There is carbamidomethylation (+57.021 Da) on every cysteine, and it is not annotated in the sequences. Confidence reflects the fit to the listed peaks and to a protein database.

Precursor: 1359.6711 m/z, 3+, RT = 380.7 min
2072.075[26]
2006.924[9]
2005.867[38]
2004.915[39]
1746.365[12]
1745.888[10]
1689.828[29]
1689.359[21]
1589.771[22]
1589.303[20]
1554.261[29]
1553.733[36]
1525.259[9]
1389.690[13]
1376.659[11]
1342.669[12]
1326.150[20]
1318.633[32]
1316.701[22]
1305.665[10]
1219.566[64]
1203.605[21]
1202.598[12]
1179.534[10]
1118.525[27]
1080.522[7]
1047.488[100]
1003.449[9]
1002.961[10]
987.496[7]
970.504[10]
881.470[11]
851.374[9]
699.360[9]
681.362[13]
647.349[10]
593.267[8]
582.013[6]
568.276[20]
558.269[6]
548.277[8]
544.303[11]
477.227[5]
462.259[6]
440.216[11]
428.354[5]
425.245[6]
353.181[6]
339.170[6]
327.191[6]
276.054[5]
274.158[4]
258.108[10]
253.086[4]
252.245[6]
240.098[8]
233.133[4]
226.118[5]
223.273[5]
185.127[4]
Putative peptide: EQLSQLSLAGALDVPHAELVPTECQ(+0.98)AVTAPVSSCDLGGR
ID confidence: moderate
Close rivals: EQLSQLSLAGALDVPHAELVPTECQAVTAPVSSCDLGGR selected as M+1 (very low)
Deamidation and a 13C precursor both add about 1 Da.
Organism: Homo sapiens
Peaks accounted for for the first candidate: 185.127: int LA, 240.098: b2-H2O+, 258.108: b2+, 353.181: b3-H2O+, 440.216: b4-H2O+, 568.276: b5-H2O+, 647.349: int PHAELV, 681.362: b6-H2O+, 699.360: b6+, 851.374: y8+, 881.470: b8-H2O+, 970.504: b9+, 1003.449: y19++, 1047.488: y10+, 1118.525: y11+, 1219.566: y12+, 1318.633: y13+, 1389.690: y14+, 1554.261: y30++, 1589.771: y31++, 1689.828: y33++, 1746.365: y34++, 2005.867: y19+, 2072.075: b20+

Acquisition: Species of origin: Homo sapiens. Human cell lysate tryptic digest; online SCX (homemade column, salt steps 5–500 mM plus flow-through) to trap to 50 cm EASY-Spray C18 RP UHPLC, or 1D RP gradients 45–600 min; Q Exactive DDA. Conditions of this sample: material: cell lysate tryptic digest; method: 1D RP UHPLC-MS/MS, 600 min gradient. Protein cleavage by trypsin. Fragmentation by HCD.